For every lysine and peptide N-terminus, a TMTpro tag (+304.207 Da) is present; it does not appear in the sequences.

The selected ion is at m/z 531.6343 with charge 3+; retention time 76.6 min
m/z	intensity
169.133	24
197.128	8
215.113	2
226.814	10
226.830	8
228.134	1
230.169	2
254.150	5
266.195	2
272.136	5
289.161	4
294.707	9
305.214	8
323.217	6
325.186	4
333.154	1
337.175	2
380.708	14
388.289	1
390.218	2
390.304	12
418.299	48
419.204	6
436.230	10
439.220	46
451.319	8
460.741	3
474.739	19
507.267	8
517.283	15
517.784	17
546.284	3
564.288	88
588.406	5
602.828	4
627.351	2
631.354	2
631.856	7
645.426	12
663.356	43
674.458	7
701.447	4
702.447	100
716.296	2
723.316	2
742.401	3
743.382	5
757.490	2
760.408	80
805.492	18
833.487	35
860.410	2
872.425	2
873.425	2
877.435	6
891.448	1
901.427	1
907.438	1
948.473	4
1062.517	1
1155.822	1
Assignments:
- y3 +GGR, 289.161
- y4 +F, 436.230
- y5 +A, 507.267
- y6 +G, 564.288
- y7 +V, 663.356
- y8 +P, 760.408
- y8++, 380.708
- y9 +M, 891.448
- y10 +G, 948.473
- y10++, 474.739
- y12 +GG, 1062.517
- b1 +I, 418.299
- b3 +IG, 588.406
- b4 +G, 645.426
- b5 +G, 702.447
- b6 +M, 833.487
- y2-NH3, 215.113
- y3-NH3, 272.136
- y4-NH3, 419.204
- y8-NH3, 743.382
- a1, 390.304
- a6, 805.492
- internal PV-CO, 169.133
- internal PV, 197.128
- internal IGG, 228.134
- internal PVG, 254.150
- internal PVGA, 325.186
- internal GAFG, 333.154
- intact tag, 305.214
Putative peptide: IIGGGMPVGAFGGR, probability 99%
Mods: only the fixed ones
Elemental formula: C65[13C]7H118N18[15N]2O18S
Theoretical neutral mass: 1591.8829 Da
Explained intensity: 76%
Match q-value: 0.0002
Residues whose order the peaks leave open: G12-R14

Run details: The proteins were cleaved with trypsin. Instrument for these spectra: Orbitrap Fusion Lumos.